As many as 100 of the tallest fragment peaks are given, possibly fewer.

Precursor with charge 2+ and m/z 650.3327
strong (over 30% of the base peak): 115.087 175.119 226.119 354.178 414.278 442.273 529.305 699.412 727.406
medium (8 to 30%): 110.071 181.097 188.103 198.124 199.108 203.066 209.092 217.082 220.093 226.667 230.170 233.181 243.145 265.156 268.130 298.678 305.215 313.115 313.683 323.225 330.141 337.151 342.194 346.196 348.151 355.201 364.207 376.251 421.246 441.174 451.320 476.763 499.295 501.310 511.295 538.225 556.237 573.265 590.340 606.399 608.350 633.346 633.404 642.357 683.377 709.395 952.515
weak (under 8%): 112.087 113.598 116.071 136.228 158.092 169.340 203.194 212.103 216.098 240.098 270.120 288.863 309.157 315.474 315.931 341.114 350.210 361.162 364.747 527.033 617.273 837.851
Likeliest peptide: [TMTpro]-HSPTPQQSN
Reliability: 95%
Modifications: a TMTpro tag on the N-terminus; Molecular formula: C48[13C]7H87N15[15N]2O19; Bonds covered: 5 of 8; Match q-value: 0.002; Source protein: Serine/arginine repetitive matrix protein 1 (SRRM1, Q8IYB3); Position in protein: 413-421; Organism: Homo sapiens; Cleavage: one end was not made by the enzyme
Interpreted peaks: 110.071: immonium H; 181.097: PT-18 internal; 188.103: QS-28 internal; 198.124: PQ-28 internal; 199.108: PT internal; 203.066: y2-17; 216.098: QS internal; 220.093: y2; 226.119: PQ internal; 305.215: whole tag; 330.141: y3-18; 348.151: y3; 354.178: PQQ internal; 355.201: b4-18(2+); 364.207: b4(2+); 414.278: a1; 442.273: b1; 476.763: b6(2+); 501.310: a2; 511.295: b2-18; 529.305: b2; 556.237: y5-17; 573.265: y5; 608.350: b3-18; 699.412: a4; 709.395: b4-18; 727.406: b4; 952.515: b6

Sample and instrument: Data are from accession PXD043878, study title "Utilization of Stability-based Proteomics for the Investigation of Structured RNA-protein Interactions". The material is from Homo sapiens. Sample conditions: strain: LNCaP; material: nuclear lysate. The protease used was trypsin. Fragmentation: HCD; instrument: Orbitrap Exploris 480.